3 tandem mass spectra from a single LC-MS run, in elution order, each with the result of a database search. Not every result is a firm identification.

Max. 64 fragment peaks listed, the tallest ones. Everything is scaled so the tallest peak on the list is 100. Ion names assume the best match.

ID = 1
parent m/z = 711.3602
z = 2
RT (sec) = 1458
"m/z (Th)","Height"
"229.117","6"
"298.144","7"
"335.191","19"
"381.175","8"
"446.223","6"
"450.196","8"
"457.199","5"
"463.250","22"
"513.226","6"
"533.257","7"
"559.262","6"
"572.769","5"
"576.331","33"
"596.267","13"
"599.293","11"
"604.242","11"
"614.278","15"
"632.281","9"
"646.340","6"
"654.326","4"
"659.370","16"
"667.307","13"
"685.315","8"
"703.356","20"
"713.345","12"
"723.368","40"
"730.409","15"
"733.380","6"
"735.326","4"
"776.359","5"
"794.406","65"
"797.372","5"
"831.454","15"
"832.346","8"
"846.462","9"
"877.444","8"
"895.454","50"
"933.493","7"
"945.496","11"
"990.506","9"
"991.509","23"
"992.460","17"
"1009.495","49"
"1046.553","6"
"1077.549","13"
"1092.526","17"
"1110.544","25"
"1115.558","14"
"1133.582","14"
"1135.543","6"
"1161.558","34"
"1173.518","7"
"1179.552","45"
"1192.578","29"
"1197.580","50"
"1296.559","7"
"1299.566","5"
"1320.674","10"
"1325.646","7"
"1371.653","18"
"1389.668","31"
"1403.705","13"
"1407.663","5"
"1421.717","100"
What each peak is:
y4: 533.26
y5: 646.34
y6: 733.38
b8: 776.36
y7: 846.46
y8: 933.49
y9: 990.51
y10: 1077.55
y11: 1192.58
y12: 1320.67
precursor: 1421.72
Match: TKDSGSISLQETR
Chance of being right: 0.90

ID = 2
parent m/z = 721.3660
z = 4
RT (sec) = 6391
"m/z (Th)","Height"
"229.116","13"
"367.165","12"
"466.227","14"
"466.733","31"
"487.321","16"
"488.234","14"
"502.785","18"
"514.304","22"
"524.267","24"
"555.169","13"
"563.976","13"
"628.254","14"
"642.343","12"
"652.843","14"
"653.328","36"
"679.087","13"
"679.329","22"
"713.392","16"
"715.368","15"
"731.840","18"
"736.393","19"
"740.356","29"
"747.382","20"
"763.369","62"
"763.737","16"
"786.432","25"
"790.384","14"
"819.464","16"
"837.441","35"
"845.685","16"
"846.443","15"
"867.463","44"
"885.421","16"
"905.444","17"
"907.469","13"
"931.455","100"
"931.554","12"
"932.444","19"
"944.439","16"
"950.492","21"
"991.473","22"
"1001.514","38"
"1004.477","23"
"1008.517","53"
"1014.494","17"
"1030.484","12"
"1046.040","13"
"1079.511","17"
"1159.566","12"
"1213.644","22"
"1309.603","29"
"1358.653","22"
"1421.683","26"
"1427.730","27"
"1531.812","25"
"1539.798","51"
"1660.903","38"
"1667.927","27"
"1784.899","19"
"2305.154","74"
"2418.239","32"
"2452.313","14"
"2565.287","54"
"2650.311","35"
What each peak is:
y8^2+: 466.23
y4: 488.23
y11^2+: 652.84
b13-NH3^2+: 731.84
b13^2+: 740.36
y6: 763.37
b15-H2O^2+: 837.44
b15^2+: 846.44
y8: 931.46
y17^2+: 1001.51
y14: 1660.90
y20: 2305.15
y21: 2418.24
y22: 2565.29
Match: VAM[+15.9949]FLTDSNNIKEVLLFPAM[+15.9949]KPEDK
Chance of being right: 0.90

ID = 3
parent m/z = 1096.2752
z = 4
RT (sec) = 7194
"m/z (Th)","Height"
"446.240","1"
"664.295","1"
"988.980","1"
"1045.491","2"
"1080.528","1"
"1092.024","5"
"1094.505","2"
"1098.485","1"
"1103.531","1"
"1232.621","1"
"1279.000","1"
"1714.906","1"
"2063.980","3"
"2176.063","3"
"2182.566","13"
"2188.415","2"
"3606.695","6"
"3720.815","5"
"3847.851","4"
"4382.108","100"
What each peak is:
y17^2+: 988.98
b19-NH3^2+: 1045.49
y19-NH3^2+: 1080.53
precursor-NH3^4+: 1092.02
b20-H2O^2+: 1094.51
b20^2+: 1103.53
y15: 1714.91
y18: 2063.98
precursor: 4382.11
Match: TLYDAELSQMQSHISDTSVVLSM[+15.9949]DNNRSLDLDSIIAEVR
Chance of being right: 0.55

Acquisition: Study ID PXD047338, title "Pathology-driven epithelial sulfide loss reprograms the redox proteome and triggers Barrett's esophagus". Taxonomy: Homo sapiens. The sample: material: esophageal biopsy. For digestion, trypsin was used. The mass spectrometer used for acquisition was timsTOF Pro 2.